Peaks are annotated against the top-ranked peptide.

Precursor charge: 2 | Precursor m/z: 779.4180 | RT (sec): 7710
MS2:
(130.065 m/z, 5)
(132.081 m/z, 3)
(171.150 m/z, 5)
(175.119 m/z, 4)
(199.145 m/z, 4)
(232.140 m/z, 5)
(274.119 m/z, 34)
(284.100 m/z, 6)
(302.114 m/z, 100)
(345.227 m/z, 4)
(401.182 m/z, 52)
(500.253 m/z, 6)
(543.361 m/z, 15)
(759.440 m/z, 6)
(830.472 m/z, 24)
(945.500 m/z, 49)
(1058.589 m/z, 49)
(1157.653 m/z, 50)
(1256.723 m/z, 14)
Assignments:
- int. VV-CO, 171.150
- y1+, 175.119
- int. VV, 199.145
- y2+, 232.140
- a2+, 274.119
- b2-H2O+, 284.100
- b2+, 302.114
- y3+, 345.227
- b3+, 401.182
- b4+, 500.253
- y5+, 543.361
- y7+, 759.440
- y8+, 830.472
- y9+, 945.500
- y10+, 1058.589
- y11+, 1157.653
- y12+, 1256.723
Best match: DWVVIDATDVVLGR
Confidence: 99%
Mods: none
Formula: C70H112N18O22
Calculated mass: 1556.8199 Da
Precursor error: +1.0 ppm
Explained intensity: 98%
From protein: 50S ribosomal protein L13 (rplM, A0ACD4B998)
Position in protein: 15-28
Observed mass: 1556.821 Da
Residues the ladder does not order: D1-W2, T8-D9

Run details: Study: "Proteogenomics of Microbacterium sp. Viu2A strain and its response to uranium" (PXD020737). The biological material was derived from Microbacterium sp. Experimental condition: strain: Viu2A. Protein cleavage by trypsin. The mass spectrometer used for acquisition was Q Exactive HF.